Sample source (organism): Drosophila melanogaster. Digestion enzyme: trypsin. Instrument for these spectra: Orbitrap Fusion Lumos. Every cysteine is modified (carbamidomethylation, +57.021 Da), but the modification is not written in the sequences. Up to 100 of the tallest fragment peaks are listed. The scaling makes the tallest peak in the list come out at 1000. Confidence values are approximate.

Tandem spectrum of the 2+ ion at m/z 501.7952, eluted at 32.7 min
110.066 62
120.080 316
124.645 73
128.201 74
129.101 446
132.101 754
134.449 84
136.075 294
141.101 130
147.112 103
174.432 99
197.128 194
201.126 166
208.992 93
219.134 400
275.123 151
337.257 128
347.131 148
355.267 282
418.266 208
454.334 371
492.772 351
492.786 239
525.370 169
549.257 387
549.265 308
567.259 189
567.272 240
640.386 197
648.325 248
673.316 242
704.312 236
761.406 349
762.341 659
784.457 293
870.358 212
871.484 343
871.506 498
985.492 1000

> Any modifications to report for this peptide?
Yes, the following: deamidation on N6.

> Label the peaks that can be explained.
y1 (132.101) | y2 (219.134) | y6 (549.257) | y7 (648.325) | y8 (761.406) | b3 (355.267) | b4 (454.334) | b5 (525.370) | b8 (784.457) | b9 (871.484) | y2-H2O (201.126) | b3-H2O (337.257) | p-H2O++ (492.786)

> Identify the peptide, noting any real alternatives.
KIIVAN[Deamidated]SGSL, fairly high

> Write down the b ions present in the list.
b3, b4, b5, b8 and b9.

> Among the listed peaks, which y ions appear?
y1, y2, y6, y7 and y8.

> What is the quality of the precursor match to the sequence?
theoretical_mz=501.7951; error=+0.1 ppm.

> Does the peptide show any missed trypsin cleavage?
1 found, after K1.